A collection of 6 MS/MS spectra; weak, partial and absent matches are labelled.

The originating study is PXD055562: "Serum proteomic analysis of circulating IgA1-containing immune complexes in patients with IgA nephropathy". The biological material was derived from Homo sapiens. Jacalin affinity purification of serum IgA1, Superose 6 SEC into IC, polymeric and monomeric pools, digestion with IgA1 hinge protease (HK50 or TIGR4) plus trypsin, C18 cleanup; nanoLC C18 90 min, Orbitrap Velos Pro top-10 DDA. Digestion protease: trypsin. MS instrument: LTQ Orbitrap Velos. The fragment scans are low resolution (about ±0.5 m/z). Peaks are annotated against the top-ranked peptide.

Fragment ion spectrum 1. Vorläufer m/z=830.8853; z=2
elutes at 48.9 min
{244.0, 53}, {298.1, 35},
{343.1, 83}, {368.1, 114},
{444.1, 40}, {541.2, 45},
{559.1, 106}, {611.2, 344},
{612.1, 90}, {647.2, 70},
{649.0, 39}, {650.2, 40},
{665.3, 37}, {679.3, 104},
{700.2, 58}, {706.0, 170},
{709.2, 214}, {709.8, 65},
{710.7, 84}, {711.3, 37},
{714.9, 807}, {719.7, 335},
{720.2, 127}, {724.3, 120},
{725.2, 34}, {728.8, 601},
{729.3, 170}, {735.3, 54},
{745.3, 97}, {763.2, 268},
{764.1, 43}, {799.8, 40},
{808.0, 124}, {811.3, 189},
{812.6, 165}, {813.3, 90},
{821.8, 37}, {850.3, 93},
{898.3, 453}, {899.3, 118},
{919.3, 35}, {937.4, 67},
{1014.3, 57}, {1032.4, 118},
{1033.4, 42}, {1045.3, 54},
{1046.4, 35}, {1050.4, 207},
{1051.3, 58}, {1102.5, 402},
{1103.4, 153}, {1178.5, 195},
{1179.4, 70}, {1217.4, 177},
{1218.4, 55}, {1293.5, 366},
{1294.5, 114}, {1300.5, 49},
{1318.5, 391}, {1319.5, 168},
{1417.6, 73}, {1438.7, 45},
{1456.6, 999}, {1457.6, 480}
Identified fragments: 1456.6 b13, 728.8 b13^2, 1457.6 b13 iso1, 898.3 y7, 1102.5 y9, 1318.5 y11, 1293.5 b12, 611.2 y4, 763.2 b7, 709.2 y12^2, 1050.4 b10, 1178.5 b11, 811.3 y6, 1217.4 y10, 1319.5 y11 iso1, 1103.4 y9 iso1, 724.3 y5, 1032.4 b10-H2O, 899.3 y7 iso1, 1294.5 b12 iso1, 368.1 y2, 559.1 b5, 745.3 b7-H2O, 850.3 b8, 612.1 y4 iso1, 343.1 b3, 1417.6 y12, 1179.4 b11 iso1, 647.2 b12^2, 937.4 b9, 700.2 y12-H2O^2, 1051.3 b10 iso1, 1218.4 y10 iso1, 1045.3 y8, 735.3 a7, 244.0 b2, 1300.5 y11-H2O, 541.2 b5-H2O, 1438.7 b13-H2O, 764.1 b7 iso1, 1033.4 b10-H2O iso1, 444.1 b4, 821.8 precursor-H2O^2, 919.3 b9-H2O, 1046.4 y8 iso1, 725.2 y5 iso1
Match: GWVTDGFSSLKDYW
Estimated confidence: almost certain, 99%
Precursor error: -0.5 ppm
Observed mass: 1659.756 Da

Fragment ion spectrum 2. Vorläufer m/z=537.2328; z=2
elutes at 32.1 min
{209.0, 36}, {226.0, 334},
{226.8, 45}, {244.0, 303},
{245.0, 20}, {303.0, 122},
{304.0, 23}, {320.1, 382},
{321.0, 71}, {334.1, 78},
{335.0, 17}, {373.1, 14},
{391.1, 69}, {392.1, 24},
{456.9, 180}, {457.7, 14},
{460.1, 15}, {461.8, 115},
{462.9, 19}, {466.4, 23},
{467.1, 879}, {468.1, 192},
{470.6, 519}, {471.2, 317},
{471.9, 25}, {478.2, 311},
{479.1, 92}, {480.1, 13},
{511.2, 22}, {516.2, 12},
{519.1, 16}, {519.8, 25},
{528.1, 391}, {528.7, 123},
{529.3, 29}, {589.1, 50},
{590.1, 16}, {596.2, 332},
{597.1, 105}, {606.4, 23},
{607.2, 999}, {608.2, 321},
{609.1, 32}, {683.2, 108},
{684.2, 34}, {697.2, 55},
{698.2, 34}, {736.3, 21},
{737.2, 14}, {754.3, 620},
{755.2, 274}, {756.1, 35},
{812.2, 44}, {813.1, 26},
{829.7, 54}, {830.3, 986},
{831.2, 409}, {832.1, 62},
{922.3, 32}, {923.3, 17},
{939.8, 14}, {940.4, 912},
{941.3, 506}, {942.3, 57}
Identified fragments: 607.2 b5, 830.3 y6, 940.4 b7, 467.1 y3, 754.3 b6, 470.6 b7^2 or y7-H2O^2, 941.3 b7 iso1, 831.2 y6 iso1, 528.1 precursor-H2O^2, 320.1 y2, 226.0 b2-H2O, 596.2 y4, 608.2 b5 iso1, 478.2 b4, 244.0 b2, 755.2 b6 iso1, 468.1 y3 iso1, 303.0 y2-NH3, 461.8 b7-H2O^2, 683.2 y5, 597.1 y4 iso1, 479.1 b4 iso1, 391.1 b3, 589.1 b5-H2O, 812.2 y6-H2O, 684.2 y5 iso1, 922.3 b7-H2O, 813.1 y6-H2O iso1, 392.1 b3 iso1, 736.3 b6-H2O, 373.1 b3-H2O
Match: DKFSEFWD
Estimated confidence: almost certain, 99%
Precursor error: +0.8 ppm
Observed mass: 1072.451 Da

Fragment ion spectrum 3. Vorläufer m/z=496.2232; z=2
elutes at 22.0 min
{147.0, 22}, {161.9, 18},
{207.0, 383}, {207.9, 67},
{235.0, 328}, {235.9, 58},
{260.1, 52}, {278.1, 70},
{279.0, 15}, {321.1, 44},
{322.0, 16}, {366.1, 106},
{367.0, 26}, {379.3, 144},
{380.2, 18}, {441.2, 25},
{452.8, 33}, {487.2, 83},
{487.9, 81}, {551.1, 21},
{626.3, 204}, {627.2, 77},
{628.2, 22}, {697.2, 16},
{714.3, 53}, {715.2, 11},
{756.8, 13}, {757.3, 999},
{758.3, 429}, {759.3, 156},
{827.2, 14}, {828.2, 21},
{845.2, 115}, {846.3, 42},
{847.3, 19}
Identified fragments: 757.3 y6, 758.3 y6 iso1, 207.0 a2, 235.0 b2, 626.3 y5, 379.3 y6^2, 845.2 b7, 366.1 b3, 487.2 precursor-H2O^2, 487.9 precursor-NH3^2, 627.2 y5 iso1, 278.1 y2, 714.3 b6, 260.1 y2-H2O, 846.3 b7 iso1, 452.8 y7^2, 367.0 b3 iso1, 441.2 y3, 147.0 y1, 551.1 b5, 828.2 b7-NH3, 697.2 b6-NH3, 827.2 b7-H2O, 715.2 b6 iso1
Match: SFMQGYMK
Estimated confidence: almost certain, 99%
Precursor error: +1.5 ppm
Observed mass: 990.432 Da

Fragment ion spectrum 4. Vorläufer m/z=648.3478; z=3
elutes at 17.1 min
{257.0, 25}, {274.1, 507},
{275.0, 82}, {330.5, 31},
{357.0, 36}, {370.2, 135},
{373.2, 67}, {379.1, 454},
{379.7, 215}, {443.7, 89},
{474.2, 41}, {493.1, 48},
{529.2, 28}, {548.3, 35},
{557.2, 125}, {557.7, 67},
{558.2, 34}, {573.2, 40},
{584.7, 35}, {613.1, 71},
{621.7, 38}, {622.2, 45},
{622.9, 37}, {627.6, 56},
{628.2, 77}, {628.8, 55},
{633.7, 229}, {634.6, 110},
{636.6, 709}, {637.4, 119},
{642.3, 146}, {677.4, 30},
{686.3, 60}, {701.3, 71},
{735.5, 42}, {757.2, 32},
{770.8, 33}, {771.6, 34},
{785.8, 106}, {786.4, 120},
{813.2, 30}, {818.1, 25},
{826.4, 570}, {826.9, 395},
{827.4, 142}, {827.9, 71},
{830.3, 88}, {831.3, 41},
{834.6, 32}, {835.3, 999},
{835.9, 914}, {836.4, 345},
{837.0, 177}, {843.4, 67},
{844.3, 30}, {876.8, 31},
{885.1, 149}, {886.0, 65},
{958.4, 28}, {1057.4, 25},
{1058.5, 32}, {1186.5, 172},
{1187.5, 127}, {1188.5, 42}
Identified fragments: 885.1 b17^2, 642.3 b7, 786.4 y14^2, 843.4 y15^2, 373.2 b4, 573.2 y9^2, 529.2 b6
Match: GSLDGVLVGWNLRCLQGR
Estimated confidence: about even, 60%
Other candidates: something else (about even, 40%)
Observed mass: 1942.022 Da

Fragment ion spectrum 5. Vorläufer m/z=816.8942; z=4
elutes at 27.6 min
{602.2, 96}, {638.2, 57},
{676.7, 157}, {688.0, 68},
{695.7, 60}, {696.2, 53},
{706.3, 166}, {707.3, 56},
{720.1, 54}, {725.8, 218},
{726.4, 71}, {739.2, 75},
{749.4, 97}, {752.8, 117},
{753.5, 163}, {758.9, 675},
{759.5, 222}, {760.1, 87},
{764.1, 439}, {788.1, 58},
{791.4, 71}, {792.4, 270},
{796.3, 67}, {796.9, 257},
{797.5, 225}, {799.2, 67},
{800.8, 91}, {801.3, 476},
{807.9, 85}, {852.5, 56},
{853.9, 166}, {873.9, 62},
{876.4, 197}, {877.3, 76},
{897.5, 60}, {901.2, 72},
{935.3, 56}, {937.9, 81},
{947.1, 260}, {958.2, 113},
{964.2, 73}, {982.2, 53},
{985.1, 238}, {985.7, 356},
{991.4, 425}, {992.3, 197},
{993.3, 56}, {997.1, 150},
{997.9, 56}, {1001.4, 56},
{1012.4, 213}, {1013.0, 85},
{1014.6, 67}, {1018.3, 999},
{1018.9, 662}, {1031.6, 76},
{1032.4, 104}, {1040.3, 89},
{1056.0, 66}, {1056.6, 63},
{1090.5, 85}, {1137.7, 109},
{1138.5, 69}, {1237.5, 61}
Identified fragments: 1018.3 y26^3, 758.9 b19^3, 991.4 y9, 725.8 b18^3, 992.3 y9 iso1, 876.4 y8, 706.3 y6, 853.9 b22^3, 676.7 y12^2 or b17^3, 1137.7 b19^2, 1032.4 b9, 1040.3 b27^3, 1090.5 y10, 937.9 y16^2, 877.3 y8 iso1, 873.9 y15^2, 1237.5 y11, 707.3 y6 iso1
Match: VLVDHFGYTKDDKHEQDM[Oxidation]VN[Deamidated]GIMLSVEK
Estimated confidence: highly likely, 90%
Precursor error: -0.1 ppm
Observed mass: 3263.548 Da

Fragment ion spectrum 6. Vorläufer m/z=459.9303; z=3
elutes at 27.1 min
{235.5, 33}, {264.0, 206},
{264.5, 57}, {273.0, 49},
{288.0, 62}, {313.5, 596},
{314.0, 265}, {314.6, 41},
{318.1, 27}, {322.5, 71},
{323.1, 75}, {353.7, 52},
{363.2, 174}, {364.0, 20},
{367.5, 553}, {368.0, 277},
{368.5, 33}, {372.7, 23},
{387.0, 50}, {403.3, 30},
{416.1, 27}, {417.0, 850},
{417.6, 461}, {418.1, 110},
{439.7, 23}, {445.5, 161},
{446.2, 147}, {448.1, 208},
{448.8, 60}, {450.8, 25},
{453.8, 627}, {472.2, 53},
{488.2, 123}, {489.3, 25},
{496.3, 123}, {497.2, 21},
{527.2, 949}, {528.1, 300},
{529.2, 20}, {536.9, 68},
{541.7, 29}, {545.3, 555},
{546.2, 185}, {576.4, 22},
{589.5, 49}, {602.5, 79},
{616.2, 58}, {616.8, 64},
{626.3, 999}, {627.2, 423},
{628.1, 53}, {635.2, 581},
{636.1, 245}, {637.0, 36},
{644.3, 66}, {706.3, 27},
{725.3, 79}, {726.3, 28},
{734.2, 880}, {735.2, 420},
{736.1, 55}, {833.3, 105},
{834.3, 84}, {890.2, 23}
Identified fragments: no assignments
Match: unknown
Observed mass: 1376.769 Da